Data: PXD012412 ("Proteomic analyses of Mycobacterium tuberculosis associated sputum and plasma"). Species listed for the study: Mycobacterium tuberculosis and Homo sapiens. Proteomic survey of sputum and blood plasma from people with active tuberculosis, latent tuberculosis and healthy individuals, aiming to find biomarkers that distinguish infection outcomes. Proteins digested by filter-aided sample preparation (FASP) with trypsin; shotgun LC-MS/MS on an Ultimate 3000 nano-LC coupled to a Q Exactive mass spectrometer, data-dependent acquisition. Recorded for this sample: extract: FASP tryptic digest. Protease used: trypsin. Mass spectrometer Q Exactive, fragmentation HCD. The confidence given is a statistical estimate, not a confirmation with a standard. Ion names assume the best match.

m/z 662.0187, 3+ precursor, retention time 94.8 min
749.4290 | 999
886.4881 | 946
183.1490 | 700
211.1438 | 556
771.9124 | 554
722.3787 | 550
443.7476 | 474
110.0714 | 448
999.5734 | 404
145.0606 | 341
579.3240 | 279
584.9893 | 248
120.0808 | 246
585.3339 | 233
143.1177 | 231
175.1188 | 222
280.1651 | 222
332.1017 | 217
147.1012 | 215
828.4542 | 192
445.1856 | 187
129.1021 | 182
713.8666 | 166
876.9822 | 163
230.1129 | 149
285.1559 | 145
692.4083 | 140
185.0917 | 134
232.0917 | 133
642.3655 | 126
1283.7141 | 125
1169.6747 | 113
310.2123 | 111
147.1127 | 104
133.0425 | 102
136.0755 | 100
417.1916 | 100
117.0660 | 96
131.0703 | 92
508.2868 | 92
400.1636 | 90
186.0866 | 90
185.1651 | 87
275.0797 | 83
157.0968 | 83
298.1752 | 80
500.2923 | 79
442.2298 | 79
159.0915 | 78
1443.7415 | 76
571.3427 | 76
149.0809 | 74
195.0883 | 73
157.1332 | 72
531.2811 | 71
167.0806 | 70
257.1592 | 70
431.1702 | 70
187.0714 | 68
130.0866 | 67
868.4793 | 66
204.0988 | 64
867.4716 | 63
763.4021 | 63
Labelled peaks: 175.1188 y1+ | 508.2868 y4+ | 579.3240 y5+ | 692.4083 y6+ | 749.4290 y7+ | 886.4881 y8+ | 443.7476 y8++ | 999.5734 y9+ | 500.2923 y9++ | 1169.6747 y11+ | 1283.7141 y12+ | 642.3655 y12++ | 1443.7415 y13+ | 722.3787 y13++ | 771.9124 y14++ | 828.4542 y15++ | 876.9822 y16++ | 584.9893 y16+++ | 145.0606 b2+ | 232.0917 b3+ | 442.2298 b5+ | 257.1592 y2-NH3+ | 868.4793 y8-H2O+ | 713.8666 y13-NH3++ | 763.4021 y14-NH3++ | 117.0660 a2+ | 204.0988 a3+ | 157.0968 int SP-CO | 167.0806 int SP-H2O | 183.1490 int PL-CO | 185.0917 int SP | 195.0883 int HG | 211.1438 int PL | 275.0797 int C[Carbamidomethyl]N | 280.1651 int SPL-H2O | 285.1559 int NGL | 298.1752 int SPL | 310.2123 int PLV | 332.1017 int C[Carbamidomethyl]NG | 431.1702 int VC[Carbamidomethyl]NG | 445.1856 int C[Carbamidomethyl]NGL | 110.0714 immonium H | 120.0808 immonium F | 133.0425 immonium C(cam)
Proposed sequence: SGSPLVC[Carbamidomethyl]NGLIHGIASFVR
How sure: near certain, 99%
Other candidates: nothing close
Calculated monoisotopic mass: 1983.0360 Da
Matched intensity: 82%
Organism: Homo sapiens
Termini: one end was not made by the enzyme